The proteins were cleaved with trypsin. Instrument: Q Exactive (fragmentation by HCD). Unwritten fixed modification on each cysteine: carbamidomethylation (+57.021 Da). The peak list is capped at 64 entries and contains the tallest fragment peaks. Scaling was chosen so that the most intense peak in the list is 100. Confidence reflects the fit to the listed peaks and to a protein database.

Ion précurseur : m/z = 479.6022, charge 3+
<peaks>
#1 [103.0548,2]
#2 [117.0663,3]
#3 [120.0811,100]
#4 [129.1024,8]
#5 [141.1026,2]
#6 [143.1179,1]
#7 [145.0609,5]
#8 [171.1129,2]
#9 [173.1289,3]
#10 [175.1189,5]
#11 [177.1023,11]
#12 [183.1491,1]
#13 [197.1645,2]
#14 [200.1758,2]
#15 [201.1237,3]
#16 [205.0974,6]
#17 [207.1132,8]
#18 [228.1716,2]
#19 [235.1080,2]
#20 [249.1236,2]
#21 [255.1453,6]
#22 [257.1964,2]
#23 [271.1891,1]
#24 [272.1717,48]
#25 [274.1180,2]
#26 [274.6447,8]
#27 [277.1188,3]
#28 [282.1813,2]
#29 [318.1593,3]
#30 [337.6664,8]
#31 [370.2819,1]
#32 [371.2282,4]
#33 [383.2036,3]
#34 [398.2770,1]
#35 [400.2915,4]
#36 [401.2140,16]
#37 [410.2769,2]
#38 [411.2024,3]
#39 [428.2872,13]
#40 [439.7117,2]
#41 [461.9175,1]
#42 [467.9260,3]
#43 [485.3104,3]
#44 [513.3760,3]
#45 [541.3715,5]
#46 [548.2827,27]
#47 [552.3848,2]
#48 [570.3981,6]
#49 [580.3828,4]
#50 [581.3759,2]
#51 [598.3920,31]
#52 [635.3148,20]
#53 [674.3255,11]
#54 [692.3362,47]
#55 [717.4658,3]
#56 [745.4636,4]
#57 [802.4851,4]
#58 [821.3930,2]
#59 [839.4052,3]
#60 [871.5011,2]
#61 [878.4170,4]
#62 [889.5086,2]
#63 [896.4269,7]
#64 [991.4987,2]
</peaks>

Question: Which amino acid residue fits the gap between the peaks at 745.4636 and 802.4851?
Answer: For a gap of 57.0215, the match is glycine (G), with residue mass 57.0215.

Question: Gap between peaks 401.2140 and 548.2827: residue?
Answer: A difference of 147.0687 is observed; it matches phenylalanine (F), residue mass 147.0684.

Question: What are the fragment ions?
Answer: 120.0811 Imm-F | 272.1717 y2 | 692.3362 y6 | 598.3920 b6 | 548.2827 y4 | 635.3148 y5 | 401.2140 y3 | 428.2872 b4 | 177.1023 int. GF-CO | 674.3255 y6-H2O | 337.6664 y6-H2O 2+ | 274.6447 y4 2+ | 207.1132 int. SF-CO | 896.4269 y8 | 255.1453 y2-NH3 | 570.3981 a6 | 205.0974 int. GF | 541.3715 b5 | 145.0609 int. GS | 175.1189 y1 | 802.4851 b8 | 878.4170 y8-H2O | 580.3828 b6-H2O | 371.2282 int. SILG | 745.4636 b7 | 400.2915 a4 | 383.2036 y3-H2O | 277.1188 int. FE | 201.1237 int. SI | 839.4052 y7 | 411.2024 y7-H2O 2+ | 173.1289 int. SI-CO | 318.1593 y5 2+ | 117.0663 int. GS-CO | 513.3760 a5 | 717.4658 a7 | 439.7117 y8-H2O 2+ | 249.1236 int. FE-CO | 821.3930 y7-H2O | 171.1129 int. LG | 871.5011 b9-H2O | 889.5086 b9 | 410.2769 b4-H2O | 235.1080 int. SF | 228.1716 b2 | 200.1758 a2 | 991.4987 y9-H2O | 143.1179 int. LG-CO | 271.1891 b5 2+

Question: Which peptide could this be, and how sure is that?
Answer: KVSILGFGSFEPR
Reliability: secure, 99%

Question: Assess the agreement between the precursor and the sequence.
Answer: The theoretical m/z is 479.6014, which gives an error of +1.7 ppm.

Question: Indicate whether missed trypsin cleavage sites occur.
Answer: Total missed: 1 (after K1).

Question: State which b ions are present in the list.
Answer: b2, b4, b5, b6, b7, b8 and b9.